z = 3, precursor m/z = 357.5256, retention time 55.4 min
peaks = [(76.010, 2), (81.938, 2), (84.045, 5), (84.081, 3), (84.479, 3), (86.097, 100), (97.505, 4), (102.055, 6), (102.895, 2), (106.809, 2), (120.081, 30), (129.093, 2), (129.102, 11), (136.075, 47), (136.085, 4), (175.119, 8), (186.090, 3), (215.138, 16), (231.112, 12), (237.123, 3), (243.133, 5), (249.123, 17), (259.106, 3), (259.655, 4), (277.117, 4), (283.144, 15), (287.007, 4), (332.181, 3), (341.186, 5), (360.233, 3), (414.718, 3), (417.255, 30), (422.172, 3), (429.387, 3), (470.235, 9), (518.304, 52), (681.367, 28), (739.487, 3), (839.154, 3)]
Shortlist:
1) IEFYTGGKR (99%)
Modifications: none | Formula: C49H75N13O14 | Monoisotopic mass: 1069.5556 Da | Mass error: -0.6 ppm | Explained intensity: 82%
Interpreted peaks: immonium E-H2O at 84.045 | immonium K-NH3 at 84.081 | immonium L/I at 86.097 | immonium E at 102.055 | immonium F at 120.081 | immonium Y at 136.075 | y1 at 175.119 | a2 at 215.138 | b2 at 243.133 | int(EF-CO) at 249.123 | int(EF-H2O) at 259.106 | y5++ at 259.655 | int(EF) at 277.117 | y6-H2O++ at 332.181 | y6++ at 341.186 | y3 at 360.233 | y7++ at 414.718 | y4 at 417.255 | y8-H2O++ at 470.235 | y5 at 518.304 | y6 at 681.367

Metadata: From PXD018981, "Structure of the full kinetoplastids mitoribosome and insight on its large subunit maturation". The study covers Leishmania tarentolae and Trypanosoma cruzi cruzi. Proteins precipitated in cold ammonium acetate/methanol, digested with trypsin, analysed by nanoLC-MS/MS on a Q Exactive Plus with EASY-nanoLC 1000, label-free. Proteolysis: trypsin.